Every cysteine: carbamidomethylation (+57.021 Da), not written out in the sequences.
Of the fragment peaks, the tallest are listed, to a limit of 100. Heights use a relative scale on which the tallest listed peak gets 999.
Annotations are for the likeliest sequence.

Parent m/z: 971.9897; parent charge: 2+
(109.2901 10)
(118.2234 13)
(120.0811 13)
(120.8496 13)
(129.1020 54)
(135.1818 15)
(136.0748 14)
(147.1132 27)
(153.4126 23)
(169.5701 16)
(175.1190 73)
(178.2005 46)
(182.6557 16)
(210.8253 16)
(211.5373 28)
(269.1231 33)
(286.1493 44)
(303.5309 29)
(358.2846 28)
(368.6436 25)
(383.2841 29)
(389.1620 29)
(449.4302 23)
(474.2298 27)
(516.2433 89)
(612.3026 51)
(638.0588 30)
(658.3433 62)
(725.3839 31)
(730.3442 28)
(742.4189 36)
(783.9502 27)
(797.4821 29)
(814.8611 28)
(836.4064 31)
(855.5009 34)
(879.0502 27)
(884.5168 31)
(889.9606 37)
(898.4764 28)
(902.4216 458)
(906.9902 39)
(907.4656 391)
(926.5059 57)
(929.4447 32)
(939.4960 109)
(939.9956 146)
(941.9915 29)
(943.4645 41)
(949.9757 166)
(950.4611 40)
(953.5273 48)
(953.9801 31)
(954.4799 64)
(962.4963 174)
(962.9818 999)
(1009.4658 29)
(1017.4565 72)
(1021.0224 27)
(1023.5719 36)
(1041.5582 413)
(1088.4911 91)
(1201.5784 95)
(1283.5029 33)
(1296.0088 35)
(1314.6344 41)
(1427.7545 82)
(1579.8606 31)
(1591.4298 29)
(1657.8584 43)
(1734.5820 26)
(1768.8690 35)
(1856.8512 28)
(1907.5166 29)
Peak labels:
175.12,y1
902.42,y7
1017.46,y8
1088.49,y9
1201.58,y10
1314.63,y11
1427.75,y12
1657.86,y14
907.47,y15++
286.15,b2
516.24,b4
742.42,b6
855.50,b7
1041.56,b9
1768.87,b15
389.16,y3-NH3
898.48,y15-H2O++
269.12,b2-NH3
612.30,b5-NH3
725.38,b6-NH3
1023.57,b9-H2O
962.98,parent-H2O++
136.07,immonium Y
Top candidate: ERTELLLADYLGYCAR, 0.99
Modifications: only the fixed ones | Molecular formula: C85H135N23O27S | Calculated mass: 1941.9618 Da | Matched intensity: 61% | Precursor neutral mass: 1941.965 Da | Residues the ladder does not order: T3-E4, Y10-A15

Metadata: Spectra were acquired by HCD fragmentation. Sample: chemically synthesised peptides.